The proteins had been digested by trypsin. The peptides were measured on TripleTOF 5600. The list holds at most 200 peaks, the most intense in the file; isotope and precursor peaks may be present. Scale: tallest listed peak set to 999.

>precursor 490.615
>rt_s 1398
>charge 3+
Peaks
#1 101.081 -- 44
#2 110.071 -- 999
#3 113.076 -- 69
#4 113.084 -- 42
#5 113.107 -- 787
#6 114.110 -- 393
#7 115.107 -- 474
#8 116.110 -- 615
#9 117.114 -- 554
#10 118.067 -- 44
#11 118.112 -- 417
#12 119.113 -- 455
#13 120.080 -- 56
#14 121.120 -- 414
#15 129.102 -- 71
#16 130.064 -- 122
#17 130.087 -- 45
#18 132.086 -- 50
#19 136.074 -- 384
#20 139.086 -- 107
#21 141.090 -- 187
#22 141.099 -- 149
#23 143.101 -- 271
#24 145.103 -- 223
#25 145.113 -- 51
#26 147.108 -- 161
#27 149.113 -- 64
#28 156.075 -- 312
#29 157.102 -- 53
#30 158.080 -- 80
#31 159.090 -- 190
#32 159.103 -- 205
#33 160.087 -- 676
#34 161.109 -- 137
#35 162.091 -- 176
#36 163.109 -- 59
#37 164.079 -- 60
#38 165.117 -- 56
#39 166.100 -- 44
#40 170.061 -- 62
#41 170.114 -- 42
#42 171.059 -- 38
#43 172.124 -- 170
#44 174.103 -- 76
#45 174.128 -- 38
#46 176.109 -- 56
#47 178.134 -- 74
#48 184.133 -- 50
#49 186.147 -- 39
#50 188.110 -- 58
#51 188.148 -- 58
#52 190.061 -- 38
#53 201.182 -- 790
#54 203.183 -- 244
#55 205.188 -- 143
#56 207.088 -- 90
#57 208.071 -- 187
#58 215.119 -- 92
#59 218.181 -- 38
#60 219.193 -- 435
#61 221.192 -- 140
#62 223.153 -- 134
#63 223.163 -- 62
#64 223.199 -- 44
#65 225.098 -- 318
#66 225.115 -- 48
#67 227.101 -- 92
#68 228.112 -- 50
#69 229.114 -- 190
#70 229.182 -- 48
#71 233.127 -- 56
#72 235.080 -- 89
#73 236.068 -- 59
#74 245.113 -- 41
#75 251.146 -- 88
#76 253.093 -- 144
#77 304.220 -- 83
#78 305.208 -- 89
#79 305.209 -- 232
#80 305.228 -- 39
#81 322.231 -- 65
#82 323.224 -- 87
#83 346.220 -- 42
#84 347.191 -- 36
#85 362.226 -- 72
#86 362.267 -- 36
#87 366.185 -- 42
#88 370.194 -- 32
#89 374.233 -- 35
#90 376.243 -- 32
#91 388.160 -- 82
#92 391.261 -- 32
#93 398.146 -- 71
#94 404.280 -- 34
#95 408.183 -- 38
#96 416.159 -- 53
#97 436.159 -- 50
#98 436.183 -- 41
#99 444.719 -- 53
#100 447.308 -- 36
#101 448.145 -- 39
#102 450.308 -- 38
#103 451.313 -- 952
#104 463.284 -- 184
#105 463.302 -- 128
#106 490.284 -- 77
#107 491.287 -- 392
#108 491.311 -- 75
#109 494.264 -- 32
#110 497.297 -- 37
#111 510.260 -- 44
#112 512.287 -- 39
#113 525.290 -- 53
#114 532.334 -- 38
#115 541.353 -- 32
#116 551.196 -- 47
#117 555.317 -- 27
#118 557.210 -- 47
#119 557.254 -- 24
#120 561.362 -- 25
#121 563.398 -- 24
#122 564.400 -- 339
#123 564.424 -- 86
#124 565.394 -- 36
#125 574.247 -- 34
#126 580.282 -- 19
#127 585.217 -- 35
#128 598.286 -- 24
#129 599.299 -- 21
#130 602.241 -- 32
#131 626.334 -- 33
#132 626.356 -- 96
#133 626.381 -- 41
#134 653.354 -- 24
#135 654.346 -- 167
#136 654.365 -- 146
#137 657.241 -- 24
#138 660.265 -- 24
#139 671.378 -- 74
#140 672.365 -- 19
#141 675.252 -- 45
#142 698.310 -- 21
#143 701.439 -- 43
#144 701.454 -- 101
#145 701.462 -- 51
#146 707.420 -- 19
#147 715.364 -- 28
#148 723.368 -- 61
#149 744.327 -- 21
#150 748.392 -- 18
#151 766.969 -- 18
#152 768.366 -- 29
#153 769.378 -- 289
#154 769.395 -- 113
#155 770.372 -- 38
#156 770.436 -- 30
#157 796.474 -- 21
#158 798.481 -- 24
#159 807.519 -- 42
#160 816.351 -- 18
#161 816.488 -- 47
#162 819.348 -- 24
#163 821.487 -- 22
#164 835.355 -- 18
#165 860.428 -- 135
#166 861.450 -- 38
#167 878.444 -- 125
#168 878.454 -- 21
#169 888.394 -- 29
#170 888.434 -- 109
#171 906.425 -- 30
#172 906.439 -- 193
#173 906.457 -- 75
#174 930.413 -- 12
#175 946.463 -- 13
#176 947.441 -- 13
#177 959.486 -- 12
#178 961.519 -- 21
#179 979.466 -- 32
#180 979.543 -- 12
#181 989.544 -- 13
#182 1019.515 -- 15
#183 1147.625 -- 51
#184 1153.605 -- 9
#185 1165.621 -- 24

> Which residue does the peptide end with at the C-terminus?
That is lysine (K).

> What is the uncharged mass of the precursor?
Mass (neutral) 1468.823 Da, computed as (m/z − 1.00728) × 3.

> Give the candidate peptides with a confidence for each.
[iTRAQ8plex]-AFMDHLK[iTRAQ8plex]
ID confidence: fairly high, 90%
Runners-up: none in contention

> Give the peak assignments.
| m/z | ion |
|---|---|
| 110.071 | immonium H |
| 451.313 | y1 |
| 113.107 | tag reporter |
| 116.110 | tag reporter |
| 117.114 | tag reporter |
| 115.107 | tag reporter |
| 119.113 | tag reporter |
| 118.112 | tag reporter |
| 121.120 | tag reporter |
| 114.110 | tag reporter |
| 564.400 | y2 |
| 769.378 | b4 |
| 305.209 | intact tag |
| 906.439 | b5 |
| 654.365 | b3 |
| 878.444 | a5 |
| 888.434 | b5-H2O |
| 626.356 | a3 |
| 444.719 | b5-H2O++ |
| 701.462 | y3 |
| 816.488 | y4 |
| 510.260 | b6++ |
| 376.243 | b1 |
| 798.481 | y4-H2O |
| 1019.515 | b6 |

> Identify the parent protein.
SRC kinase signaling inhibitor 1 (Srcin1, Q9QWI6), residues 116 to 122; it is shared, with other genes numbering 1.

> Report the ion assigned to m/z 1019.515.
m/z 1019.515 is assigned as b6, that is, the first 6 residues (AFMDHL), charge 1+.

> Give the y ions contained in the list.
y1, y2, y3 and y4.